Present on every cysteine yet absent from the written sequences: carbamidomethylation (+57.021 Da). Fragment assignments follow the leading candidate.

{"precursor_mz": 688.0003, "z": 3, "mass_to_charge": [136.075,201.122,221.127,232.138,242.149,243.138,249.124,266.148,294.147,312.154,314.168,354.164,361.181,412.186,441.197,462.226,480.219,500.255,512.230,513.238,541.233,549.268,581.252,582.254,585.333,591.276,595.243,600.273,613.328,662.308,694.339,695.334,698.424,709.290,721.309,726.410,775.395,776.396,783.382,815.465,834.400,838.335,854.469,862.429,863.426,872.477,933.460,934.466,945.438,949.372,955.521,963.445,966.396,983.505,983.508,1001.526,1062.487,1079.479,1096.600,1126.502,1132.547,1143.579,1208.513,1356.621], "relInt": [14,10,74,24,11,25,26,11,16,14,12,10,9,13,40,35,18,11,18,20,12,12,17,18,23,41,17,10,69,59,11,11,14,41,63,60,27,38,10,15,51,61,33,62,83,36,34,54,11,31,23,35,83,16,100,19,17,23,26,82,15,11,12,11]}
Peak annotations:
480.22 → y4
595.24 → y5
709.29 → y6
838.34 → y7
966.40 → y8
1079.48 → y9
1208.51 → y10
500.26 → b4
613.33 → b5
726.41 → b6
854.47 → b7
983.51 → b8
1096.60 → b9
949.37 → y8-NH3
783.38 → b13-NH3²⁺
585.33 → a5
955.52 → a8
Match: ERDVILQELQENDSSMR
Estimated probability: 99%
Other candidates: none
Modified residues: none | Mass error: -0.3 ppm | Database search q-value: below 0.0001 | Species: Sus scrofa | Observed mass: 2060.979 Da | Residues whose order the peaks leave open: E1-V4, S14-R17

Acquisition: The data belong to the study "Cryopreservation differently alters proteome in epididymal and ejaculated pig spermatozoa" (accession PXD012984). The sample originates from Sus scrofa domesticus. Sample details: material: spermatozoa. The peptides come from proteins digested with trypsin. MS used: TripleTOF 5600.